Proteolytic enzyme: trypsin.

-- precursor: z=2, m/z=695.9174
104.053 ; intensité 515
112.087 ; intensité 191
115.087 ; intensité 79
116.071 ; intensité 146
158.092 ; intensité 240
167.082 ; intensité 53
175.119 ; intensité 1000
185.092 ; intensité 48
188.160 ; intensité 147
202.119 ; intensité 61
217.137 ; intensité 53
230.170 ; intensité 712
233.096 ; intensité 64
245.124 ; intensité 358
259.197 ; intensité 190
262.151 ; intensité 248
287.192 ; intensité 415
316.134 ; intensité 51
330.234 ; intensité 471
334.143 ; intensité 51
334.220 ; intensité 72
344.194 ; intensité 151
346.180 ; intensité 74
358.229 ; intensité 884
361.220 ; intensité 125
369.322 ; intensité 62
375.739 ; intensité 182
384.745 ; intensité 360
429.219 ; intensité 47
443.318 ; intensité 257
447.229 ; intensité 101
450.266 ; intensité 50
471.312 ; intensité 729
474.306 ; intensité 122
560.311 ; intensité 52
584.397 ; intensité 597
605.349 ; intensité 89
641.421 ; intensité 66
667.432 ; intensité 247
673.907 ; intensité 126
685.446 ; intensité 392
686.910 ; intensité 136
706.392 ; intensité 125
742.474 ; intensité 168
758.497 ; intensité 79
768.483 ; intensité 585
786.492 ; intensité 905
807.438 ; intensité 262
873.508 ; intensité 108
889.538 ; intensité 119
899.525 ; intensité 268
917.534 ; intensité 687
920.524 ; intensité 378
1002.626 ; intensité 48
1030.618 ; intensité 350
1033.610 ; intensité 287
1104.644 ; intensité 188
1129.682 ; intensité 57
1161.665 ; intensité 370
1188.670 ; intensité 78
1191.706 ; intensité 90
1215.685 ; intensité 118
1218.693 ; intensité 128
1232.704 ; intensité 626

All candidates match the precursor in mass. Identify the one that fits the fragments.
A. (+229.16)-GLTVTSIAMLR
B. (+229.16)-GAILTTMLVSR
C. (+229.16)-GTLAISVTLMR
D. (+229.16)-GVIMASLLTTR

B, sequence (+229.16)-GAILTTMLVSR. How many b and y ions does each candidate match? 3 for A, 19 for B, 5 for C and 3 for D.

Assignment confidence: 99%
Marked peaks: 104.053: immonium M, 112.087: immonium R-NH3, 158.092: y1-NH3, 175.119: y1, 230.170: intact tag, 233.096: int TM, 245.124: y2-NH3, 259.197: a1, 262.151: y2, 287.192: b1, 316.134: int TTM-H2O, 330.234: a2, 334.143: int TTM, 344.194: y3-NH3, 346.180: int TML, 358.229: b2, 361.220: y3, 443.318: a3, 447.229: int LTTM, 471.312: b3, 474.306: y4, 584.397: b4, 605.349: y5, 667.432: b5-H2O, 685.446: b5, 686.910: precursor-H2O++, 706.392: y6, 758.497: a6, 768.483: b6-H2O, 786.492: b6, 807.438: y7, 889.538: a7, 899.525: b7-H2O, 917.534: b7, 920.524: y8, 1002.626: a8, 1030.618: b8, 1033.610: y9, 1104.644: y10, 1129.682: b9